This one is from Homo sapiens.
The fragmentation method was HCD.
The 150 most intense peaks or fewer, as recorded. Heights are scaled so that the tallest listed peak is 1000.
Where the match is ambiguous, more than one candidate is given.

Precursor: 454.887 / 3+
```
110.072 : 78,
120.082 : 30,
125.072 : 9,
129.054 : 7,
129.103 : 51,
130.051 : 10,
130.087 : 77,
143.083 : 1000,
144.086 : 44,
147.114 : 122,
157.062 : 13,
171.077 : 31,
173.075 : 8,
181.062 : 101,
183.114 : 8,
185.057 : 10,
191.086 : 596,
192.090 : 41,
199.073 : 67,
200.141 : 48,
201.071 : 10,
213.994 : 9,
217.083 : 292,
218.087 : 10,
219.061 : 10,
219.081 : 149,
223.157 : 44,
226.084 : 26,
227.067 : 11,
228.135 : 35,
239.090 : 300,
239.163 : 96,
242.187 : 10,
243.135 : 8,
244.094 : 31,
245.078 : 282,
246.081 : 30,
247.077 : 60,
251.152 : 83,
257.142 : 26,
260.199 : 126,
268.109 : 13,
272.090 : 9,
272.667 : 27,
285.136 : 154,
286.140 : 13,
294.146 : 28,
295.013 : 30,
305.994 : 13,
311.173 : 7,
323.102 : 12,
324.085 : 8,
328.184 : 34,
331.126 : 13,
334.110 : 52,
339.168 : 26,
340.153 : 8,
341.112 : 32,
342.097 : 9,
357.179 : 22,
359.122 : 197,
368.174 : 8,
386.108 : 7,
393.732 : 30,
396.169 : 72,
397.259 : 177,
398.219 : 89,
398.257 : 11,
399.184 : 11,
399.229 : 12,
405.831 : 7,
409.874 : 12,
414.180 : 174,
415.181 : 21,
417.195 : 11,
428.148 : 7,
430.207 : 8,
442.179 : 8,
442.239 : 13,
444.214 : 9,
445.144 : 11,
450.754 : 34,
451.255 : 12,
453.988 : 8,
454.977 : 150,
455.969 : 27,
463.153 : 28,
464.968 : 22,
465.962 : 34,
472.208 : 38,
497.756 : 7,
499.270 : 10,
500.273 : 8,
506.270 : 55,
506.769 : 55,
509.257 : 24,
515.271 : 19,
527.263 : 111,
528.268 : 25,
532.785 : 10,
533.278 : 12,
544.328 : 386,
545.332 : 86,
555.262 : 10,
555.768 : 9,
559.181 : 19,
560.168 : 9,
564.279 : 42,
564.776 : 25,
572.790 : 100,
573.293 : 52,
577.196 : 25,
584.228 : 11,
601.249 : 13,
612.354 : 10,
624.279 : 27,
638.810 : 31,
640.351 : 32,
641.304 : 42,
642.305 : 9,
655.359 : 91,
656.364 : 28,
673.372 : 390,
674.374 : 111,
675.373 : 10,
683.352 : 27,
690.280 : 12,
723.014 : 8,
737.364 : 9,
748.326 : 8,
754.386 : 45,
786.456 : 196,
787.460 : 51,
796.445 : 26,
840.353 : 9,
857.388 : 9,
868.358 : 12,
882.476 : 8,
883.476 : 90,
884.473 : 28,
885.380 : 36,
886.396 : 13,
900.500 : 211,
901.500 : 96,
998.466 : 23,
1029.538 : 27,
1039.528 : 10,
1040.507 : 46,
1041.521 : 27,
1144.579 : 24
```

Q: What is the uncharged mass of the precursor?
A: By the relation M = (m/z − 1.00728) × 3, M is 1361.639 Da.

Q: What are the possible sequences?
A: SMDENLEFHIK (confidence 0.99)

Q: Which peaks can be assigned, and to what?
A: 110.072 -> Imm-H, 120.082 -> Imm-F, 129.103 -> y_1-H2O, 130.087 -> y_1-NH3, 147.114 -> y_1, 191.086 -> a_2, 192.090 -> a_2 isotope, 200.141 -> NL-CO internal, 201.071 -> b_2-H2O, 217.083 -> DE-CO internal, 218.087 -> DE-CO internal isotope, 219.081 -> b_2, 223.157 -> HI-CO internal, 226.084 -> EN-H2O internal, 227.067 -> DE-H2O internal, 228.135 -> NL internal, 242.187 -> y_2-H2O, 243.135 -> LE internal, 244.094 -> EN internal, 245.078 -> DE internal, 246.081 -> DE internal isotope, 247.077 -> MD internal, 251.152 -> HI internal, 257.142 -> FH-CO internal, 260.199 -> y_2, 272.667 -> y_4 2+, 285.136 -> FH internal, 286.140 -> FH internal isotope, 328.184 -> y_5-H2O 2+, 334.110 -> b_3, 339.168 -> ENL-H2O internal, 341.112 -> DEN-H2O internal, 357.179 -> ENL internal, 359.122 -> DEN internal, 393.732 -> y_6 2+, 396.169 -> EFH-H2O internal, 397.259 -> y_3, 398.219 -> FHI internal, 414.180 -> EFH internal, 415.181 -> EFH internal isotope, 442.239 -> y_7-NH3 2+, 445.144 -> b_4-H2O, 450.754 -> y_7 2+, 451.255 -> y_7 2+ isotope, 463.153 -> b_4, 472.208 -> DENL internal, 506.270 -> y_8-H2O 2+, 506.769 -> y_8-H2O 2+ isotope, 515.271 -> y_8 2+, 527.263 -> LEFH internal, 528.268 -> LEFH internal isotope, 544.328 -> y_4, 545.332 -> y_4 isotope, 559.181 -> b_5-H2O, 560.168 -> b_5-NH3, 564.279 -> y_9-NH3 2+, 564.776 -> y_9-NH3 2+ isotope, 572.790 -> y_9 2+, 573.293 -> y_9 2+ isotope, 577.196 -> b_5, 655.359 -> y_5-H2O, 656.364 -> y_5-H2O isotope, 673.372 -> y_5, 674.374 -> y_5 isotope, 675.373 -> y_5 2nd isotope, 690.280 -> b_6, 786.456 -> y_6, 787.460 -> y_6 isotope, 883.476 -> y_7-NH3, 884.473 -> y_7-NH3 isotope, 900.500 -> y_7, 901.500 -> y_7 isotope, 1029.538 -> y_8, 1144.579 -> y_9

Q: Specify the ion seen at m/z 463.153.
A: mz=463.153; ion=b_4; description=the first 4 residues (SMDE), charge 1+

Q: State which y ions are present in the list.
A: y1, y2, y3, y4, y5, y6, y7, y8 and y9.